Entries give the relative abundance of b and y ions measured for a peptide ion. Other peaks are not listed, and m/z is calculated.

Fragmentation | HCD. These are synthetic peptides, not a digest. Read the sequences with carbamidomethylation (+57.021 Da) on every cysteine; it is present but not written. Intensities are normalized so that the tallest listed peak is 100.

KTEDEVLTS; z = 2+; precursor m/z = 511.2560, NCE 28
* peak 106.050 39 y1
* peak 207.098 77 y2
* peak 230.150 1 b2
* peak 320.182 5 y3
* peak 351.669 3 b6²⁺
* peak 359.193 2 b3
* peak 408.211 5 b7²⁺
* peak 458.735 29 b8²⁺
* peak 474.219 6 b4
* peak 603.262 11 b5
* peak 702.330 63 b6
* peak 815.415 100 b7
* peak 916.462 19 b8

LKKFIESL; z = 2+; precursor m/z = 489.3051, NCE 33
* peak 132.102 69 y1
* peak 219.134 100 y2
* peak 242.186 18 b2
* peak 315.721 2 b5²⁺
* peak 348.177 6 y3
* peak 370.281 8 b3
* peak 380.242 5 b6²⁺
* peak 423.758 18 b7²⁺
* peak 432.763 22 y7²⁺
* peak 461.261 3 y4
* peak 517.350 26 b4
* peak 608.329 3 y5
* peak 630.434 12 b5
* peak 736.424 40 y6
* peak 759.476 17 b6
* peak 846.508 15 b7
* peak 864.519 26 y7

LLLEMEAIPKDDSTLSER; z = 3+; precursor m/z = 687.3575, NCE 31
* peak 175.119 10 y1
* peak 227.175 53 b2
* peak 340.259 5 b3
* peak 391.194 2 y3
* peak 469.302 3 b4
* peak 525.757 6 y9²⁺
* peak 574.283 58 y10²⁺
* peak 605.325 2 y5
* peak 630.825 7 y11²⁺
* peak 666.344 10 y12²⁺
* peak 692.357 11 y6
* peak 730.865 10 y13²⁺
* peak 796.385 28 y14²⁺
* peak 800.422 2 b7
* peak 807.384 8 y7
* peak 860.907 27 y15²⁺
* peak 917.449 62 y16²⁺
* peak 922.411 14 y8
* peak 973.991 14 y17²⁺
* peak 1050.506 4 y9
* peak 1147.559 100 y10
* peak 1260.643 7 y11
* peak 1331.680 2 y12

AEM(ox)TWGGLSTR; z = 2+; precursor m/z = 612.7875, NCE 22
* peak 175.119 3 y1
* peak 201.087 12 b2
* peak 276.167 5 y2
* peak 348.122 25 b3
* peak 363.199 19 y3
* peak 449.170 20 b4
* peak 476.283 5 y4
* peak 512.748 58 y9²⁺
* peak 533.304 16 y5
* peak 577.269 8 y10²⁺
* peak 590.326 100 y6
* peak 635.249 16 b5
* peak 692.271 4 b6
* peak 749.292 2 b7
* peak 776.405 37 y7
* peak 862.376 5 b8
* peak 877.453 37 y8
* peak 1024.488 10 y9

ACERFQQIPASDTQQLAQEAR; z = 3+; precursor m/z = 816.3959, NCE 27
* peak 175.119 9 y1
* peak 246.156 6 y2
* peak 375.199 9 y3
* peak 460.706 50 b7²⁺
* peak 503.257 38 y4
* peak 517.248 25 b8²⁺
* peak 565.774 6 b9²⁺
* peak 574.294 38 y5
* peak 687.378 28 y6
* peak 707.850 84 y13²⁺
* peak 752.846 9 b13²⁺
* peak 764.392 9 y14²⁺
* peak 792.346 12 b6
* peak 815.437 25 y7
* peak 880.905 9 b15²⁺
* peak 920.404 41 b7
* peak 937.447 12 b16²⁺
* peak 943.496 12 y8
* peak 1033.488 100 b8
* peak 1044.543 9 y9
* peak 1159.570 6 y10
* peak 1201.578 6 b10
* peak 1246.602 12 y11
* peak 1414.692 44 y13

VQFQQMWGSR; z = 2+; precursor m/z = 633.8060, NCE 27
* peak 175.119 5 y1
* peak 228.134 62 b2
* peak 262.151 4 y2
* peak 319.172 19 y3
* peak 375.203 8 b3
* peak 503.261 2 b4
* peak 505.252 22 y4
* peak 520.243 5 y8²⁺
* peak 584.272 4 y9²⁺
* peak 631.320 2 b5
* peak 636.292 22 y5
* peak 762.360 2 b6
* peak 764.351 31 y6
* peak 892.409 28 y7
* peak 1039.478 100 y8
* peak 1167.536 2 y9